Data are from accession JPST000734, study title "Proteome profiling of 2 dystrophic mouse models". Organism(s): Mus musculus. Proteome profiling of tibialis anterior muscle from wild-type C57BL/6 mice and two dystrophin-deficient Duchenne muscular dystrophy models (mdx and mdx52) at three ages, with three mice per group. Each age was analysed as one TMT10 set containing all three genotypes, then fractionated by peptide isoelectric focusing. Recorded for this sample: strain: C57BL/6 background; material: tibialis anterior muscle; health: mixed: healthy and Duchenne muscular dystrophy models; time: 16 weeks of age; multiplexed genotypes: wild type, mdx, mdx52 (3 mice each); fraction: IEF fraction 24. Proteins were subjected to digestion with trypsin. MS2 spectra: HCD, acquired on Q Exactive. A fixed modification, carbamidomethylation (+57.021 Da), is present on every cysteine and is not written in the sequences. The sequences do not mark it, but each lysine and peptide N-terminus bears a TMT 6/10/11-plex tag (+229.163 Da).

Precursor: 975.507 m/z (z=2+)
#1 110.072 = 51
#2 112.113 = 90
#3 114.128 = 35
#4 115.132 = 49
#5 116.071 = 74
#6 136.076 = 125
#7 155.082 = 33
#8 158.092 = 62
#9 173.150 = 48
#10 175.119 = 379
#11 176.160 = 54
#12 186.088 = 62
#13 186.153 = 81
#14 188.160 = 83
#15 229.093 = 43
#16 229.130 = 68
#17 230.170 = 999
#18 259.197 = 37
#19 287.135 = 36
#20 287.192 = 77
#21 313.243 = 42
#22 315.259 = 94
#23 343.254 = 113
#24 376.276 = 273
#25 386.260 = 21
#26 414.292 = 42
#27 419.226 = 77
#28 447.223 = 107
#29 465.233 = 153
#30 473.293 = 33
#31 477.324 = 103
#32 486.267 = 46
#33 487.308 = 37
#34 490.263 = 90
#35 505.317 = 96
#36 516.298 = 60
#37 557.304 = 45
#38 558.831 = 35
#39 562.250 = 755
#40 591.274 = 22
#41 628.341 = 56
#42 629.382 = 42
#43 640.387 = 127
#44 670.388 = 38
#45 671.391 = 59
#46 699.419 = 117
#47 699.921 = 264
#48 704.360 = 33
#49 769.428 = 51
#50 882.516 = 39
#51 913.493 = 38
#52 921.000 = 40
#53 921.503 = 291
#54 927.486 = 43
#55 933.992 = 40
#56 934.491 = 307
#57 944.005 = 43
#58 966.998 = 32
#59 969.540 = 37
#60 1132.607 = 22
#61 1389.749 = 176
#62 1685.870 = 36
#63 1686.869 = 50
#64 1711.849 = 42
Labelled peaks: 136.076 (imm(Y)); 230.170 (whole tag); 259.197 (a1); 287.192 (b1); 376.276 (y1); 419.226 (a2); 447.223 (b2); 477.324 (y2); 640.387 (y3); 769.428 (y4); 882.516 (y5); 966.998 (parent-NH3++); 969.540 (y6); 1132.607 (y7); 1389.749 (y10)
Top candidate: GCNGLSYSLEYTK - confident
PTMs: only the fixed ones; Matched intensity: 34%; Observed mass: 1948.999 Da